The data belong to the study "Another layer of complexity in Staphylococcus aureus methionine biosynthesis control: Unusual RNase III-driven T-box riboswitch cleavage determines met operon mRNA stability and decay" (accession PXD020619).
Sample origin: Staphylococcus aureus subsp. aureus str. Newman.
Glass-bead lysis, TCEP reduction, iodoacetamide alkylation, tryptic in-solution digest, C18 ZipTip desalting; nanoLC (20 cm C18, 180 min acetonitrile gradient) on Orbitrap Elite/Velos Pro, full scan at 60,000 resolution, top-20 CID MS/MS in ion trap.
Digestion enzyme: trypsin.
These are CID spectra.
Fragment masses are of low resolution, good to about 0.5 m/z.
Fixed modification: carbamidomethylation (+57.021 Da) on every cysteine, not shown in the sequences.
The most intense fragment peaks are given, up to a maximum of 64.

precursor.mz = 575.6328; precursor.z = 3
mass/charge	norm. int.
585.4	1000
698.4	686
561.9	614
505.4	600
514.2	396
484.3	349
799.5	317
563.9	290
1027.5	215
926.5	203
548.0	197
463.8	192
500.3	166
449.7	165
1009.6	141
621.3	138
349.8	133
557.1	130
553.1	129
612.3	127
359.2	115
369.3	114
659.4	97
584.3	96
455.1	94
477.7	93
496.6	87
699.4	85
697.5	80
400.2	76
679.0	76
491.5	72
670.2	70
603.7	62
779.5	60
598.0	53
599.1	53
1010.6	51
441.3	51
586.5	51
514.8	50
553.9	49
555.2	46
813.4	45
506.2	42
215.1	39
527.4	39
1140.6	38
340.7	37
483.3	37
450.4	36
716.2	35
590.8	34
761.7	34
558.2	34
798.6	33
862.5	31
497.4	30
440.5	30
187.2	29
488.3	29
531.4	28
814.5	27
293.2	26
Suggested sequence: FEIHGDNLTITDAIR(+10)
Assignment confidence: almost certain, 99%
Modifications: a heavy SILAC label on R15
Formula: C69[13C]6H119N17[15N]4O25
Theoretical neutral mass: 1723.8769 Da
Precursor mass error: -0.2 ppm
Explained intensity: 60%
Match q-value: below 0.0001
Measured neutral mass: 1723.877 Da
Ions assigned:
  349.8 y(6)++
  369.3 y(3)
  400.2 y(7)++
  463.8 b(8)++
  484.3 y(4)
  514.2 b(9)++ or y(9)++
  527.4 b(4)
  561.9 b(10)-H2O++
  584.3 b(5)
  585.4 y(5)
  586.5 y(5) isotope
  612.3 b(11)-H2O++
  621.3 b(11)++
  659.4 y(12)-H2O++
  679.0 b(12)++
  698.4 y(6)
  799.5 y(7)
  813.4 b(7)
  814.5 b(7) isotope
  926.5 b(8)
  1009.6 y(9)-NH3 or b(9)-H2O
  1027.5 b(9)
  1140.6 b(10)